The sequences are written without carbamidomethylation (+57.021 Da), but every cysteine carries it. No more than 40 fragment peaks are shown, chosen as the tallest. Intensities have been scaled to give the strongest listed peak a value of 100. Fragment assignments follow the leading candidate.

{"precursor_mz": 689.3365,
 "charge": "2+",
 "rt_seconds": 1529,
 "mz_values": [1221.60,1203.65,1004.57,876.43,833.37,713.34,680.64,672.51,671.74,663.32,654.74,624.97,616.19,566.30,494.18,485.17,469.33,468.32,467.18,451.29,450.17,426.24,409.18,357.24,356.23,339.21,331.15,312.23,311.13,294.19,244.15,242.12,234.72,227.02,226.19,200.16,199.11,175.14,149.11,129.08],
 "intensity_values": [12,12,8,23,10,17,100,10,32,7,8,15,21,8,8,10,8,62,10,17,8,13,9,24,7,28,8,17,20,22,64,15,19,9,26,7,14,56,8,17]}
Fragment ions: 175.14 y1 +R | 331.15 y2 +R | 468.32 y3 +H | 624.97 y9^2 | 244.15 b2 +EN | 357.24 b3 +I | 485.17 b4 +Q | 1203.65 b9 | 451.29 y3-NH3 | 566.30 y4-NH3 | 713.34 y5-NH3 | 876.43 y6-NH3 | 1004.57 y7-NH3 | 226.19 b2-H2O | 339.21 b3-H2O | 467.18 b4-H2O | 680.64 prec-H2O^2 | 469.33 y3 M+1
Suggested sequence: ENIQYFDHRR (prob. 99%)
Modified residues: none
Protein: Acyl-CoA dehydrogenase (MSMEI_2025, I7G5M9)
Protein positions: 30-39
Species: Mycolicibacterium smegmatis
Order taken from the database: Y5-D7

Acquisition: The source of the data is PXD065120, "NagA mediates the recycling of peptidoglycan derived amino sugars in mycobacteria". The sample under study is from Mycolicibacterium smegmatis. Experimental condition: material: whole cells; medium: Middlebrook 7H9; time: mid-exponential phase (OD600 0.8); genotype: wild type. Digestion of the proteins employed trypsin. Acquisition instrument: Orbitrap Fusion. Expect fragment mass errors of up to 0.5 m/z.